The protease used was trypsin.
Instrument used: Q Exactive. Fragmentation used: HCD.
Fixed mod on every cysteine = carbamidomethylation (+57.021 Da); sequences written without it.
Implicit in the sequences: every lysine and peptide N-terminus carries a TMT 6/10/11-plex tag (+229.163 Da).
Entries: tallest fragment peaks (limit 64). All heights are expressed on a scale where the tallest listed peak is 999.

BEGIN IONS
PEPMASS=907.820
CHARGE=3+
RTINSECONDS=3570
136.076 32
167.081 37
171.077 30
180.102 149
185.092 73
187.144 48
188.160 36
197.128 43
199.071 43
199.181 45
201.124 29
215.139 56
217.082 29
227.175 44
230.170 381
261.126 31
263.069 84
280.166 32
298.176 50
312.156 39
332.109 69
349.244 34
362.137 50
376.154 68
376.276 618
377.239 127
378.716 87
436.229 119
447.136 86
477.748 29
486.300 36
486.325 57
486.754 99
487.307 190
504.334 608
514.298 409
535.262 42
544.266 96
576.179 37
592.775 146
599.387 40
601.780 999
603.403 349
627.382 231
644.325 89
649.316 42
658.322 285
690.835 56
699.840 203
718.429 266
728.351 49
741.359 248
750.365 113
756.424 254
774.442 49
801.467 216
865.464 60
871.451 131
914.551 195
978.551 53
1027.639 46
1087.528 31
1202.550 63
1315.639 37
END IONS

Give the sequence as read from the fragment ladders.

The precursor is at m/z 907.820, its charge is 3+, and its neutral mass is 2720.438 Da.

y ladder, read from the C-terminal end, beginning with water plus a proton (19.018):
y1 376.276: +357.258 = K(+229.16)
y2 504.334: +128.058 = Q
y3 603.403: +99.069 = V
y4 718.429: +115.026 = D
y5 865.464: +147.035 = M(+15.99)
y6 978.551: +113.087 = L/I
Difference between MH+ and the last y ion: 1742.89 = residues not identified by this step

The b series goes from the N-terminus, and its starting value is a proton (1.007):
b1 377.239: +376.232 = F with the terminal +229.16
b2 514.298: +137.059 = H
b3 627.382: +113.084 = L/I
b4 756.424: +129.042 = E
b5 871.451: +115.027 = a mass that would fit D
b7 1087.528: +216.077 = a gap that could be D + T, or E + S
b8 1202.550: +115.022 = D
b9 1315.639: +113.089 = L/I

Joining the ladders at b 1315.639 and y 978.551: 428.26 = residues not identified by this step

Result: FHLE[115.027 Da][216.077 Da]DL[428.26 Da]LM[Oxidation]DVQK, incomplete where a mass is shown. I and L are not distinguished.

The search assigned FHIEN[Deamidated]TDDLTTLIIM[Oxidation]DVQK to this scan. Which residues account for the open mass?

N[Deamidated] accounts for the 115.027 gap (calc. 115.027).
TD accounts for the 216.077 gap (calc. 216.075).
TTLI accounts for the 428.26 gap (calc. 428.263).
Its calculated mass is 2720.435 Da, and the precursor gives 2720.438.

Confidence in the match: 99%
Ion assignments: internal-LT-28 at 187.144; internal-LT-18 at 197.128; internal-N[Deamidated]T-18 at 199.071; internal-LI-28 at 199.181; internal-LT at 215.139; internal-N[Deamidated]T at 217.082; internal-LI at 227.175; cleaved tag at 230.170; internal-IM[Oxidation] at 261.126; internal-M[Oxidation]D at 263.069; internal-N[Deamidated]TD at 332.109; a1 at 349.244; internal-M[Oxidation]DV at 362.137; internal-IM[Oxidation]D at 376.154; y1 at 376.276; b1 at 377.239; b4^2+ at 378.716; b5^2+ at 436.229; internal-N[Deamidated]TDD at 447.136; b6-18^2+ at 477.748; a2 at 486.300; y2-18 at 486.325; b6^2+ at 486.754; y2-17 at 487.307; y2 at 504.334; b2 at 514.298; b7-18^2+ at 535.262; b7^2+ at 544.266; b8-18^2+ at 592.775; a3 at 599.387; b8^2+ at 601.780; y3 at 603.403; b3 at 627.382; b9-18^2+ at 649.316; b9^2+ at 658.322; b10-18^2+ at 699.840; y4 at 718.429; b11-18^2+ at 750.365; b4 at 756.424; y5-64 at 801.467; y5 at 865.464; b5 at 871.451; y6-64 at 914.551; y6 at 978.551; y7-64 at 1027.639; b7 at 1087.528; b8 at 1202.550; b9 at 1315.639